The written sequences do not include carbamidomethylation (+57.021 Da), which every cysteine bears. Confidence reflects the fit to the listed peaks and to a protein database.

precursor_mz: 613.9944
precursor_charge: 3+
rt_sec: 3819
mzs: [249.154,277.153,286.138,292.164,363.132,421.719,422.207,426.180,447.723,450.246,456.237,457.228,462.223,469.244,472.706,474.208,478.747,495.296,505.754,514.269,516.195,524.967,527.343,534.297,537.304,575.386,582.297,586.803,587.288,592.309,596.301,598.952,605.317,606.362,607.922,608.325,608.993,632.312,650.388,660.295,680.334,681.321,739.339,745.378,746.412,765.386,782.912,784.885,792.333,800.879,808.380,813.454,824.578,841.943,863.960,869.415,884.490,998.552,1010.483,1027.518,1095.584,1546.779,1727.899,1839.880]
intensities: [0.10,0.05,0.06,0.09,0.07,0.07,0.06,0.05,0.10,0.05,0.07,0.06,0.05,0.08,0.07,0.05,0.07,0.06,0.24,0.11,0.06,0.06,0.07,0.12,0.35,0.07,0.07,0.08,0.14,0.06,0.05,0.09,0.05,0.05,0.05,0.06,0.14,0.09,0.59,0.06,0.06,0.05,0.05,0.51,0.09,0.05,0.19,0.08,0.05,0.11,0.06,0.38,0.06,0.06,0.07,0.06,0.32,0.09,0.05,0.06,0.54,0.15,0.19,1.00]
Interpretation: LYKEPNPNAYLATFAK - confident, 99%
Molecular formula: C87H130N20O24; Theoretical neutral mass: 1838.9567 Da; Precursor mass error: +2.5 ppm; Bonds covered: 10 of 15; Observed mass: 1838.961 Da; Order taken from the database: K3-E4, A12-K16
Assignments:
  277.15 b2
  292.16 internal YK
  421.72 b7²⁺
  469.24 internal KEPN
  478.75 b8²⁺
  505.75 b9-NH3²⁺
  514.27 b9²⁺
  534.30 b4
  537.30 y5
  587.29 b10-NH3²⁺
  596.30 y11-H2O²⁺
  605.32 y11²⁺
  608.33 precursor-NH3³⁺
  650.39 y6
  745.38 b6
  813.45 y7
  863.96 y15²⁺
  884.49 y8
  1010.48 b9-NH3
  1027.52 b9
  1095.58 y10
  1546.78 y14-NH3

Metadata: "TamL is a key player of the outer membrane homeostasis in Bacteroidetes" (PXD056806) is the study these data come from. The material is from Flavobacterium johnsoniae. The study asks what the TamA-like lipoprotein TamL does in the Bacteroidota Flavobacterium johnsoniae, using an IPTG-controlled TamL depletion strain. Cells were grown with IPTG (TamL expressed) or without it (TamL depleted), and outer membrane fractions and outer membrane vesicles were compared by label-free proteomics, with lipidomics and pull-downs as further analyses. Sample conditions: medium: CYE medium. Proteins were digested with trypsin. Instrument of acquisition: timsTOF Pro.